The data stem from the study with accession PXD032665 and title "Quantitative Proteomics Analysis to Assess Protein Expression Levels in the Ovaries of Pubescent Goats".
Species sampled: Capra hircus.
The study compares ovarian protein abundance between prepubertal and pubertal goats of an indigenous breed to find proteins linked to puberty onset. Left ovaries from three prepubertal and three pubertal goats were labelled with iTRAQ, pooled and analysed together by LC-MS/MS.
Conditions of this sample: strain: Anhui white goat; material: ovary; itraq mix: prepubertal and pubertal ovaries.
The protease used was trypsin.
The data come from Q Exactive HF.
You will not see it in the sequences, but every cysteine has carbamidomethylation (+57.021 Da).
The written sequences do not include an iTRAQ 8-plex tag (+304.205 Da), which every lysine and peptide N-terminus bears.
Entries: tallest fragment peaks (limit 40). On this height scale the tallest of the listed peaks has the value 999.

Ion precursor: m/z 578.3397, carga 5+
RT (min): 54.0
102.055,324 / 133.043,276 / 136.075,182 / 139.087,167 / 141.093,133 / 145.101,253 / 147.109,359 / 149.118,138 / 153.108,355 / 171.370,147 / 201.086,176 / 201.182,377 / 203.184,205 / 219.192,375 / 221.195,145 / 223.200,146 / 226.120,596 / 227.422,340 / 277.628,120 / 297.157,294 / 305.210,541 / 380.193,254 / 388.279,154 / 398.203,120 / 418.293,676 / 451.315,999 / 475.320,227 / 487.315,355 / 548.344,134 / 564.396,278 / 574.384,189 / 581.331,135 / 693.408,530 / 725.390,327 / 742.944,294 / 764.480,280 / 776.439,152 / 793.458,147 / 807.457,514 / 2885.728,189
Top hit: LCFLDKVEPQATIAEIK - 0.99
Theoretical neutral mass: 2886.6657 Da; Mass error: -1.2 ppm; Intensity explained: 46%; Backbone bonds with an ion: 8 of 16; Neutral mass: 2886.662 Da
Peak annotations:
102.06  immonium E
133.04  immonium C(cam)
305.21  cleaved tag
398.20  internal-PQAT
418.29  b1
451.32  y1
564.40  y2
693.41  b6^2
725.39  b3
742.94  b7^2
764.48  y4
776.44  internal-DKVE
807.46  b8^2